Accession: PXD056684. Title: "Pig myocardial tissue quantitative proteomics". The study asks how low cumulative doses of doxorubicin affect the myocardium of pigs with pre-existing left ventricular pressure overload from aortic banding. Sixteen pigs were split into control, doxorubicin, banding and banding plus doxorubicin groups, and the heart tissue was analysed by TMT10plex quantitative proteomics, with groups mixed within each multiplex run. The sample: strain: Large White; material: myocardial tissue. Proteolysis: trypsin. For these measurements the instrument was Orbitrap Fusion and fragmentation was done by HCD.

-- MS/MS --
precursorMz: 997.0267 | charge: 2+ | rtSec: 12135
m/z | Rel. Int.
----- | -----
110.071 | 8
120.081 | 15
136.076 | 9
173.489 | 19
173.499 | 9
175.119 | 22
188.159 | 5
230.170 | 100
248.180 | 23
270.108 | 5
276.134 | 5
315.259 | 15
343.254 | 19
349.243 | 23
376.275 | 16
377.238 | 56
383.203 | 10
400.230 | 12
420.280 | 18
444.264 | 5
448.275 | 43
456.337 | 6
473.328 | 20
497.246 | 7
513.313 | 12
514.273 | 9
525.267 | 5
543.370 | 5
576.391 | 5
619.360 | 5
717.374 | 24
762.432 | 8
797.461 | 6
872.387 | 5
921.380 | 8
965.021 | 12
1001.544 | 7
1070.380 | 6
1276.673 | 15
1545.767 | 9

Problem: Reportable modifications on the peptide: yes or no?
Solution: Yes, namely a TMT 6/10/11-plex tag on the N-terminus.

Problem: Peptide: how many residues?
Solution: 16 amino acid residues.

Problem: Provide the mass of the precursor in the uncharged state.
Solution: Taking the proton mass 1.00728 off the m/z and then multiplying by 2 gives 1992.039 Da.

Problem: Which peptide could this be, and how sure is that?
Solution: [TMT6plex]-FAPGDFQGFALVNPQR
Estimated confidence: high, 99%

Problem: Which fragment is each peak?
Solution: 175.119 = y1, 400.230 = y3, 514.273 = y4, 797.461 = y7, 1001.544 = y9, 1276.673 = y11, 1545.767 = y14, 377.238 = b1, 448.275 = b2, 717.374 = b5, 383.203 = y3-NH3, 497.246 = y4-NH3, 349.243 = a1, 420.280 = a2, 270.108 = internal-PGD, 276.134 = internal-FQ, 120.081 = imm F, 230.170 = cleaved tag

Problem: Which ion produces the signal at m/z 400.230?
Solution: The ion at m/z 400.230 is y3, corresponding to the last 3 residues (PQR), charge 1+.

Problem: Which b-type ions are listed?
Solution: b1, b2 and b5.

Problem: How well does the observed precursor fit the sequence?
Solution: Theoretical m/z 997.0283; mass error -1.6 ppm.

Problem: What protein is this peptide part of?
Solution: Basement membrane-specific heparan sulfate proteoglycan core protein (A0A481BCW8), residues 1352 to 1367 (shared; other genes: 14).